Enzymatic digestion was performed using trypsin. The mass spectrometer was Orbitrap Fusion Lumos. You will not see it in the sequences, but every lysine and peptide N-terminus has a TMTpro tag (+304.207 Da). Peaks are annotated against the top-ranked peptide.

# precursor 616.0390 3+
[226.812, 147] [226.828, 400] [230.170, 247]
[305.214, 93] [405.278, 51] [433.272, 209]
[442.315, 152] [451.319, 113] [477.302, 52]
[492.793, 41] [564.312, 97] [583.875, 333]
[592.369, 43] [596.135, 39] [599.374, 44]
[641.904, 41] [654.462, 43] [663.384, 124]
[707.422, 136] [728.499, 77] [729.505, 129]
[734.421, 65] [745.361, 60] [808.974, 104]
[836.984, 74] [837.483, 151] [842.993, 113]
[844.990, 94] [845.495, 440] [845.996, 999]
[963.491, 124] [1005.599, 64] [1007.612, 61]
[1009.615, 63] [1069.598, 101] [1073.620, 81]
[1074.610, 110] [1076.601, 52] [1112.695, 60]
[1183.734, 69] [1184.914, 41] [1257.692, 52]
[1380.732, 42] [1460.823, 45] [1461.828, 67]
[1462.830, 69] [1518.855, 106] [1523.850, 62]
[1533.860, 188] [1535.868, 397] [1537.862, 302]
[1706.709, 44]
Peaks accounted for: 451.319 (y1); 442.315 (y2²⁺); 1112.695 (y4); 1183.734 (y5); 592.369 (y5²⁺); 641.904 (y6²⁺); 707.422 (y7²⁺); 433.272 (b1); 564.312 (b2); 663.384 (b3); 734.421 (b4); 963.491 (b6); 405.278 (a1); 305.214 (whole tag)
Best hit: QMVANDKK
Conf.: 99%
Modified residues: only the fixed ones
Error: -0.7 ppm
Intensity explained: 20%
Bonds covered: 6 of 7
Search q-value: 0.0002
Precursor neutral mass: 1845.095 Da